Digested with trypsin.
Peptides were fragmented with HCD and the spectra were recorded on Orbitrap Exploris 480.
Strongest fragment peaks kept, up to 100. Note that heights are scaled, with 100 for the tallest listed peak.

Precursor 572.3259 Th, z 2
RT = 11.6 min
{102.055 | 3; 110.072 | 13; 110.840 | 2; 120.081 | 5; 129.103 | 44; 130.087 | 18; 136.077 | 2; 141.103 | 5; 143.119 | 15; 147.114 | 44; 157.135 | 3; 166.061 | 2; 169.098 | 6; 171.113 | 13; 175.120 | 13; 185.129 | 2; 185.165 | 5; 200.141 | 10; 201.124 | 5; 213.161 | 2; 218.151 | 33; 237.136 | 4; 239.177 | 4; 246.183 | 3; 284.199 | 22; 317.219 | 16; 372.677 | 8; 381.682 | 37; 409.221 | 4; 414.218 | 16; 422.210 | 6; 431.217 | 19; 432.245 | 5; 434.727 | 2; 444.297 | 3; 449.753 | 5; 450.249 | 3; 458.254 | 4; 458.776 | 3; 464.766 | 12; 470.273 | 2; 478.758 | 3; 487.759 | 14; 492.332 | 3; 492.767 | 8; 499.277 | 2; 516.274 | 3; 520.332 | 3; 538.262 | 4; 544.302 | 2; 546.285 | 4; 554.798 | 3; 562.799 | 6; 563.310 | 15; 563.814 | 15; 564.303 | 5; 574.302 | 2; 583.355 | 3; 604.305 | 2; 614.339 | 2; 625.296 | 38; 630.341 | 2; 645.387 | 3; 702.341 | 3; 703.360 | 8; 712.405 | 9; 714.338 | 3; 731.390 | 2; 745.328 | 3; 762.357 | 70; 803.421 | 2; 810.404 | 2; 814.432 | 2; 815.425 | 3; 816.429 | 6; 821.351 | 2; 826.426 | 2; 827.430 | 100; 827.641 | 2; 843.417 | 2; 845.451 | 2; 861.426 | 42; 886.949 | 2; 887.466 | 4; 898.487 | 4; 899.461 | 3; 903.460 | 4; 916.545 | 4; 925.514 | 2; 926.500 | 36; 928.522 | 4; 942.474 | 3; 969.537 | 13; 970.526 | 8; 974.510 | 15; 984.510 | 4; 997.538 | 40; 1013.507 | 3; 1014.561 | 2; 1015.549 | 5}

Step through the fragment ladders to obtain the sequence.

A neutral mass of 1142.637 Da follows from the precursor at m/z 572.3259 with charge 2+.

From the C-terminus, the y series, with water plus one proton (19.018) as its origin:
y1 147.114: +128.096 = K
y2 218.151: +71.037 = A
y3 317.219: +99.068 = V
y4 432.245: +115.026 = D
y? 803.421: +371.176 = an unread stretch
Gap from the last y ion to MH+: 340.22 = an unread stretch

b ions in order from the N-terminus, measured from a proton (1.007):
b2 185.129: +184.122 = a mass that would fit A + L/I
b4 470.273: +285.144 = a mass that would fit E + R, or V + W
b5 583.355: +113.082 = L/I
b6 712.405: +129.050 = E
b7 827.430: +115.025 = D
b8 926.500: +99.070 = V
b9 997.538: +71.038 = A
End of the b ladder to MH+ - H2O: 128.10 = K

Across the two ladders, b 185.129 to the complement of y 803.421: 156.10 = R
Across the two ladders, b 470.273 to the complement of y 803.421: 129.04 = E

That gives <184.122>RELEDVAK; these steps do not settle the rest. L is written for L/I.

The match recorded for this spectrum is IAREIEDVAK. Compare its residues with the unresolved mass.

- IA: calculated 184.121, observed 184.122
The whole peptide comes to 1142.630 Da, against 1142.637 measured.

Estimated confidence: very high
Matched peaks: 147.114 -> y1; 218.151 -> y2; 317.219 -> y3; 432.245 -> y4; 803.421 -> y7; 185.129 -> b2; 470.273 -> b4; 583.355 -> b5; 712.405 -> b6; 827.430 -> b7; 414.218 -> b7++; 926.500 -> b8; 997.538 -> b9; 499.277 -> b9++; 129.103 -> y1-H2O; 130.087 -> y1-NH3; 200.141 -> y2-H2O; 201.124 -> y2-NH3; 810.404 -> b7-NH3; 157.135 -> a2; 969.537 -> a9; 563.814 -> precursor-NH3++; 102.055 -> imm E